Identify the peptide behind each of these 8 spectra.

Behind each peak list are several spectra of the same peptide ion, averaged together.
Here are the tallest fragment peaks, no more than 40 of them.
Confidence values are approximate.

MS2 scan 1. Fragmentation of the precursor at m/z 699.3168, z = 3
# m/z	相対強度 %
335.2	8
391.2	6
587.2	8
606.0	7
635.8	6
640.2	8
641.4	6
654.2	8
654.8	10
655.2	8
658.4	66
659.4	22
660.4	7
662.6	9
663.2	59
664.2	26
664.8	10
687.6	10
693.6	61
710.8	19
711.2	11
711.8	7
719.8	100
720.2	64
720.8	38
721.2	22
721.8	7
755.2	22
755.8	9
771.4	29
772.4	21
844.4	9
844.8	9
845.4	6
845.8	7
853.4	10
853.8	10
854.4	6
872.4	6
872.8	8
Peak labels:
| m/z | ion |
|---|---|
| 335.2 | y2 |
| 640.2 | y5 |
| 755.2 | y6 |
| 663.2 | y12++ |
| 719.8 | y13++ |
| 755.8 | y14++ |
| 853.4 | y16++ |
| 391.2 | b3 |
| 587.2 | b5 |
| 658.4 | b6 |
| 771.4 | b7 |
| 635.8 | b12++ |
| 710.8 | y13-H2O++ |
| 844.4 | y16-H2O++ |
| 872.4 | b17-H2O++ |
| 693.6 | prec-H2O+++ |
| 659.4 | b6 isotope |
Suggested sequence: YVQPVALPNGC[Carbamidomethyl]AADGTM[Oxidation]C[Carbamidomethyl]R (prob. 90%)
Modifications: carbamidomethylation on C11, oxidation on M17 and carbamidomethylation on C18; Elemental formula: C86H138N26O29S3; Calculated monoisotopic mass: 2094.9285 Da; Intensity explained: 59%

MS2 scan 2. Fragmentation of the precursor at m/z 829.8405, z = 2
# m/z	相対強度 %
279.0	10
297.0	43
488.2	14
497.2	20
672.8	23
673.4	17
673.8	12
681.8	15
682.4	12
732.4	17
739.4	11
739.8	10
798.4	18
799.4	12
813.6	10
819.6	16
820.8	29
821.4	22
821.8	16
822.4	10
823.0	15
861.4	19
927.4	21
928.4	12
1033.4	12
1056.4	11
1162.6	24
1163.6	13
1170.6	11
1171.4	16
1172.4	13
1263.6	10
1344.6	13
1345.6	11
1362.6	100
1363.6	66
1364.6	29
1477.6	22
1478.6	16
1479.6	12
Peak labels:
| m/z | ion |
|---|---|
| 297.0 | y2 |
| 497.2 | y4 |
| 798.4 | y7 |
| 927.4 | y8 |
| 1056.4 | y9 |
| 1171.4 | y10 |
| 488.2 | b4 |
| 732.4 | b6 |
| 861.4 | b7 |
| 1033.4 | b9 |
| 1162.6 | b10 |
| 1263.6 | b11 |
| 1362.6 | b12 |
| 1477.6 | b13 |
| 1344.6 | b12-H2O |
| 820.8 | prec-H2O++ |
| 799.4 | y7 isotope |
| 928.4 | y8 isotope |
| 1163.6 | b10 isotope |
| 1172.4 | y10 isotope |
| 1345.6 | b12-H2O isotope |
| 1363.6 | b12 isotope |
| 1478.6 | b13 isotope |
Suggested sequence: TC[Carbamidomethyl]LLDEEGDETVDY (prob. 99%)
Modifications: carbamidomethylation on C2; Elemental formula: C68H103N15O31S; Calculated monoisotopic mass: 1657.6665 Da; Intensity explained: 68%

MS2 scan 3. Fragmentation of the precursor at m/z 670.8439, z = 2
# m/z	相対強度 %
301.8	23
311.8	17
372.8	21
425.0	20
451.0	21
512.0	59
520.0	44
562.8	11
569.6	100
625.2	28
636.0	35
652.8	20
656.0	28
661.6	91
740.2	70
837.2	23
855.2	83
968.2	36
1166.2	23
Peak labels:
| m/z | ion |
|---|---|
| 311.8 | y2 |
| 425.0 | y3 |
| 512.0 | y4 |
| 625.2 | y5 |
| 740.2 | y6 |
| 855.2 | y7 |
| 968.2 | y8 |
| 520.0 | y9++ |
| 569.6 | y10++ |
| 301.8 | b3 |
| 372.8 | b4 |
| 1166.2 | b11 |
| 837.2 | y7-H2O |
| 661.6 | prec-H2O++ |
Suggested sequence: SDVAIDDISLHR (prob. 99%)
Modifications: none; Elemental formula: C56H93N17O21; Calculated monoisotopic mass: 1339.6732 Da; Intensity explained: 85%

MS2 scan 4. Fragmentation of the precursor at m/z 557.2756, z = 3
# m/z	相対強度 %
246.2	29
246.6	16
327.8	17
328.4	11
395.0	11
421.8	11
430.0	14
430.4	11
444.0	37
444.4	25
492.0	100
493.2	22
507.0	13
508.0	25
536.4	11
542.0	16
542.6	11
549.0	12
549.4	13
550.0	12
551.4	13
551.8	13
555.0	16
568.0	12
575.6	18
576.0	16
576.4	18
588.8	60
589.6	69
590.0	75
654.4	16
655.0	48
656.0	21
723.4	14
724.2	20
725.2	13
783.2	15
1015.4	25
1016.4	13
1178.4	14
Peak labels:
| m/z | ion |
|---|---|
| 395.0 | y3 |
| 492.0 | y4 |
| 246.6 | y4++ |
| 655.0 | y5 |
| 783.2 | y6 |
| 551.8 | y9++ |
| 568.0 | b6 |
| 724.2 | b8 |
| 444.0 | b9++ |
| 1015.4 | b10 |
| 508.0 | b10++ |
| 1178.4 | b11 |
| 590.0 | b11++ |
| 656.0 | y5 isotope |
| 1016.4 | b10 isotope |
Suggested sequence: VPGGAWVGYQYPGYR (prob. 90%)
Modifications: none; Elemental formula: C80H108N20O20; Calculated monoisotopic mass: 1668.8049 Da; Intensity explained: 48%

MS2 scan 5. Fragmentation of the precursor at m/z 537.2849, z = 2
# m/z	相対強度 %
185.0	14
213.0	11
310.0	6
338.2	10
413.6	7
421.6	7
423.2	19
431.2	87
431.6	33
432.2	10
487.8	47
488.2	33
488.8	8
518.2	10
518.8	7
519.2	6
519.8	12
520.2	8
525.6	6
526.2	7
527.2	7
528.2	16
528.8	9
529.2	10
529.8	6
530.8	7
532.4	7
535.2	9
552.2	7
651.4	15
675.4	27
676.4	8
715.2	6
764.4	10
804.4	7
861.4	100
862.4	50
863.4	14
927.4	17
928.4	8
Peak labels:
| m/z | ion |
|---|---|
| 310.0 | y2 |
| 423.2 | y3 |
| 675.4 | y5 |
| 338.2 | y5++ |
| 804.4 | y6 |
| 861.4 | y7 |
| 431.2 | y7++ |
| 487.8 | y8++ |
| 213.0 | b2 |
| 651.4 | b6 |
| 764.4 | b7 |
| 927.4 | b8 |
| 520.2 | y4-H2O |
| 518.2 | b5-H2O |
| 185.0 | a2 |
| 528.2 | prec-H2O++ |
| 676.4 | y5 isotope |
| 862.4 | y7 isotope |
| 928.4 | b8 isotope |
Suggested sequence: VLGEHDIYK (prob. 99%)
Modifications: none; Elemental formula: C49H76N12O15; Calculated monoisotopic mass: 1072.5553 Da; Intensity explained: 68%

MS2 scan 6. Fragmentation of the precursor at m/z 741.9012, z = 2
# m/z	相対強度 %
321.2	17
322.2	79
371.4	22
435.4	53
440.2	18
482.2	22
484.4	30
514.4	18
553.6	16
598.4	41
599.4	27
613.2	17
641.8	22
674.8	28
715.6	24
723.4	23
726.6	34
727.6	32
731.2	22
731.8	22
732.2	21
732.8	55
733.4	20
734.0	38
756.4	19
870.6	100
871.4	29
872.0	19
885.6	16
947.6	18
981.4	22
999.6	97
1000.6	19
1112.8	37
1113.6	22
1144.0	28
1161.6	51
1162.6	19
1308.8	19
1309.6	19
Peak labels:
| m/z | ion |
|---|---|
| 322.2 | y2 |
| 435.4 | y3 |
| 598.4 | y4 |
| 726.6 | y5 |
| 870.6 | y7 |
| 999.6 | y8 |
| 1112.8 | y9 |
| 371.4 | b4 |
| 484.4 | b5 |
| 885.6 | b9 |
| 1161.6 | b11 |
| 1308.8 | b12 |
| 732.8 | prec-H2O++ |
| 871.4 | y7 isotope |
| 1000.6 | y8 isotope |
| 1162.6 | b11 isotope |
Suggested sequence: VTGLIEGSQYLFR (prob. 99%)
Modifications: none; Elemental formula: C68H107N17O20; Calculated monoisotopic mass: 1481.7878 Da; Intensity explained: 57%

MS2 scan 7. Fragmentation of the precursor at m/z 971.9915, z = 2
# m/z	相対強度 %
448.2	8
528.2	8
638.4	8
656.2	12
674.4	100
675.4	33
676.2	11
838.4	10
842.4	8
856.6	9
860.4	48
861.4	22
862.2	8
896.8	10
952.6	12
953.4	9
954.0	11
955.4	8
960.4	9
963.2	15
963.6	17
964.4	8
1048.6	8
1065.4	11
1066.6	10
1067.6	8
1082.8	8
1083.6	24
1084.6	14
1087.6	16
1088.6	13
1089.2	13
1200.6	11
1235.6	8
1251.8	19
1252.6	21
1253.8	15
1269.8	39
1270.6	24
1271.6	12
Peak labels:
| m/z | ion |
|---|---|
| 448.2 | y4 |
| 674.4 | y6 |
| 860.4 | y7 |
| 1087.6 | y9 |
| 1200.6 | y10 |
| 856.6 | b8 |
| 1083.6 | b10 |
| 1269.8 | b11 |
| 842.4 | y7-H2O |
| 952.6 | b9-H2O |
| 1251.8 | b11-H2O |
| 963.2 | prec-H2O++ |
| 675.4 | y6 isotope |
| 861.4 | y7 isotope |
| 953.4 | b9-H2O isotope |
| 1084.6 | b10 isotope |
| 1088.6 | y9 isotope |
Suggested sequence: VALTETQLNLWPEGEDK (prob. 90%)
Modifications: none; Elemental formula: C86H135N21O30; Calculated monoisotopic mass: 1941.9684 Da; Intensity explained: 61%

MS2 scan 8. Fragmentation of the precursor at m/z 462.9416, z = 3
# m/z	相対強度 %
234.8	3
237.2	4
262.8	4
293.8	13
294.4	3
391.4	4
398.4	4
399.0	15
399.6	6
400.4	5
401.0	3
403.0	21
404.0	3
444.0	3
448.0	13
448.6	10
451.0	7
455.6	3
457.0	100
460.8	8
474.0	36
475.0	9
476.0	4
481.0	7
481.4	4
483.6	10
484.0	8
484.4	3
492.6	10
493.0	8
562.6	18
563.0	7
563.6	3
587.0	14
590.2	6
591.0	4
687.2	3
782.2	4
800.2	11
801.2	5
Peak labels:
| m/z | ion |
|---|---|
| 403.0 | y3 |
| 474.0 | y4 |
| 587.0 | y5 |
| 399.0 | y7++ |
| 455.6 | y8++ |
| 562.6 | y10++ |
| 590.2 | b5 |
| 687.2 | b6 |
| 800.2 | b7 |
| 492.6 | b9++ |
| 448.0 | b8-H2O++ |
| 483.6 | b9-H2O++ |
| 404.0 | y3 isotope |
| 475.0 | y4 isotope |
| 801.2 | b7 isotope |
Suggested sequence: VYTLLPLLANNR (prob. 99%)
Modifications: none; Elemental formula: C64H107N17O17; Calculated monoisotopic mass: 1385.8031 Da; Intensity explained: 44%

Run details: Sample from Danio rerio. Precursors were fragmented using CID. Fragment m/z values are accurate only to about 0.5.